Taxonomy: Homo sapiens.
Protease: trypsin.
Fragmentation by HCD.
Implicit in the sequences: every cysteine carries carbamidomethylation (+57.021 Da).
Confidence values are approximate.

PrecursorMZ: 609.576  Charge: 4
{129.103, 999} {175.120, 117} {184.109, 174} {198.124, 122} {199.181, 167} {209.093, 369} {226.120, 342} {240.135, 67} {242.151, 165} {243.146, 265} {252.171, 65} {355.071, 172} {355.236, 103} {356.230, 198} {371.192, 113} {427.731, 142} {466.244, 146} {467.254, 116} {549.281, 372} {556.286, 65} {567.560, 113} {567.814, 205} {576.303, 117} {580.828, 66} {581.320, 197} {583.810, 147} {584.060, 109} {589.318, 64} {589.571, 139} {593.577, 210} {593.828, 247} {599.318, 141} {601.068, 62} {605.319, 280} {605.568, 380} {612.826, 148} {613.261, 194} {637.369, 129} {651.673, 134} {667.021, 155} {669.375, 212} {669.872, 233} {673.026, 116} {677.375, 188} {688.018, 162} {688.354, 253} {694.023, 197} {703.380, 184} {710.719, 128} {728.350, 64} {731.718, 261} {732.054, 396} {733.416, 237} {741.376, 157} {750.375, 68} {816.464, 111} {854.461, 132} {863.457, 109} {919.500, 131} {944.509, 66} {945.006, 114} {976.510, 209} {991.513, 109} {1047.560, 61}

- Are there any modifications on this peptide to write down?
  Yes. To be listed: oxidation on M16.

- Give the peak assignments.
  y1 (175.120), b2-NH3 (226.120), b2 (243.146), int LLQ (355.236), b3 (356.230), y5²⁺ (371.192), y6²⁺ (427.731), y3 (466.244), y4-CH4SO (549.281), y8²⁺ (556.286), y9-CH4SO²⁺ (580.828), prec-CH4SO⁴⁺ (593.577), prec-CH4SO⁴⁺ isotope (593.828), b5 (599.318), prec-NH3⁴⁺ (605.319), prec-NH3⁴⁺ isotope (605.568), y9²⁺ (612.826), y10-CH4SO²⁺ (637.369), y10²⁺ (669.375), y10²⁺ isotope (669.872), y5-CH4SO (677.375), y16³⁺ (694.023), y17³⁺ (731.718), y17³⁺ isotope (732.054), y11²⁺ (733.416), y5 (741.376), y6 (854.461), y7-CH4SO (919.500), y15-CH4SO²⁺ (944.509), y15-CH4SO²⁺ isotope (945.006), y15²⁺ (976.510), y8-CH4SO (1047.560)

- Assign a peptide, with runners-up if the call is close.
  NKLQDENQKLLQELKM(+15.99)YQR (prob. 99%)

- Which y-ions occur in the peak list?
  y1, y3, y5, y6, y8, y9, y10, y11, y15, y16 and y17.

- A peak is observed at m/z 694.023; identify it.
  Ion y16³⁺ is the peak at m/z 694.023: the last 16 residues (QDENQKLLQELKMYQR), charge 3+.